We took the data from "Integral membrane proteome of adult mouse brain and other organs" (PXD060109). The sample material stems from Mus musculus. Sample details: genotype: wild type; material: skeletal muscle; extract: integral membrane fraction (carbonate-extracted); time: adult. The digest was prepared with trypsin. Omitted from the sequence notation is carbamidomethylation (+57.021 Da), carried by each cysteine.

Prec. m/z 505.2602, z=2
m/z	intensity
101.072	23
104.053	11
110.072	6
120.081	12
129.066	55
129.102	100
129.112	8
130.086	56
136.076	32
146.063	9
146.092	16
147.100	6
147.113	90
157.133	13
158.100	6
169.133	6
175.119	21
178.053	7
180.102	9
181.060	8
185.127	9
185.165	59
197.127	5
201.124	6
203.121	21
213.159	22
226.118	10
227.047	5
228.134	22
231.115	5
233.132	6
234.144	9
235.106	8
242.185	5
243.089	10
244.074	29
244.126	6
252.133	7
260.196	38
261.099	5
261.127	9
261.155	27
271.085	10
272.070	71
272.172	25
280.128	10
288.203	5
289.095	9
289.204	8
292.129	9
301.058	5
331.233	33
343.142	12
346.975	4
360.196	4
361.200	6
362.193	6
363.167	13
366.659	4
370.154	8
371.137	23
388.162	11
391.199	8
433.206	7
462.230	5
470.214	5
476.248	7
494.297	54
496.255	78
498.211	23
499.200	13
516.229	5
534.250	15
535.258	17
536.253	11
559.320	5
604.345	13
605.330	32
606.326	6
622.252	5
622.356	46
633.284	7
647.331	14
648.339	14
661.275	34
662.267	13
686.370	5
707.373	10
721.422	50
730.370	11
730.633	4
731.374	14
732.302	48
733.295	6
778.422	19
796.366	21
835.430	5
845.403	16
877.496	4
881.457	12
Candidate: QCVQYALK
Chance of being right: 99%
Elemental formula: C44H72N12O13S | Mass error: -0.4 ppm | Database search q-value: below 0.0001 | Source protein: Voltage-dependent L-type calcium channel subunit alpha-1S (Cacna1s, Q02789) | Observed mass: 1008.506 Da | Residues whose order the peaks leave open: none
Annotated peaks:
* 129.10 = y1-18
* 147.11 = y1
* 496.26 = prec-18(2+)
* 272.07 = b2-17
* 130.09 = y1-17
* 494.30 = y4
* 721.42 = y6
* 622.36 = y5
* 260.20 = y2
* 661.28 = b5-18
* 331.23 = y3
* 605.33 = y5-17
* 136.08 = immonium Y
* 498.21 = b4-18
* 101.07 = a1
* 371.14 = b3-17
* 228.13 = int VQ
* 845.40 = b7-18
* 157.13 = int AL-28
* 363.17 = int QYA
* 499.20 = b4-17
* 881.46 = y7
* 388.16 = b3
* 271.09 = b2-18
* 292.13 = int QY
* 289.10 = b2
* 185.13 = int AL
* 235.11 = int YA
* 391.20 = int VQY
* 370.15 = b3-18
* 476.25 = int QYAL
* 733.30 = b6-17
* 242.19 = y2-18
* 261.10 = a2